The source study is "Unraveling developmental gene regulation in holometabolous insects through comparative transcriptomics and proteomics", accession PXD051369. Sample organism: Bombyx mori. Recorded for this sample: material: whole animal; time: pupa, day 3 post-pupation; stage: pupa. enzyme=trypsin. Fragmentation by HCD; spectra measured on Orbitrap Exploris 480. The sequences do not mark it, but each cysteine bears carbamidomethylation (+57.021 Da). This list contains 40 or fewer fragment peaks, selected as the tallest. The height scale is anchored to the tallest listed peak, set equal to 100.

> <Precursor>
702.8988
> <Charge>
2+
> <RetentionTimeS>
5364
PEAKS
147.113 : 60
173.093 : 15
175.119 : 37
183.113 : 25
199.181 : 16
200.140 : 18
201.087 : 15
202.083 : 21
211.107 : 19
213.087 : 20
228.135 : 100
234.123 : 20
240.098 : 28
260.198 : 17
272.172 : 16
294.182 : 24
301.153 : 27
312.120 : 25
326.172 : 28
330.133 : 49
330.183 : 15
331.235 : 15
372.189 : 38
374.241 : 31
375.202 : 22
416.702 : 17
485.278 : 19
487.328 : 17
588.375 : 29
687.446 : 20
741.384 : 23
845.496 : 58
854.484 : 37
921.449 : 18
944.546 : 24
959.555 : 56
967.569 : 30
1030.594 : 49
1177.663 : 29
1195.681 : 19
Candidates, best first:
1. LNFANGTVTLGGIK (confidence 0.99)
Modifications: none; Elemental formula: C63H105N17O19; Precursor error: +4.1 ppm; Explained intensity: 44%; Bonds covered: 9 of 13; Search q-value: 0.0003
Labelled peaks: 147.113: y1, 200.140: a2, 211.107: b2-17, 228.135: b2, 260.198: y2, 372.189: internal NGTV, 374.241: y4, 375.202: b3, 487.328: y5, 588.375: y6, 687.446: y7, 959.555: y10, 1030.594: y11, 1177.663: y12
Probable second peptide in the scan: LPDIILQNQVPR, 2+, precursor 703.41. Ions: 175.119: y1, 272.172: y2, 326.172: b3, 854.484: y7, 967.569: y8, 1195.681: y10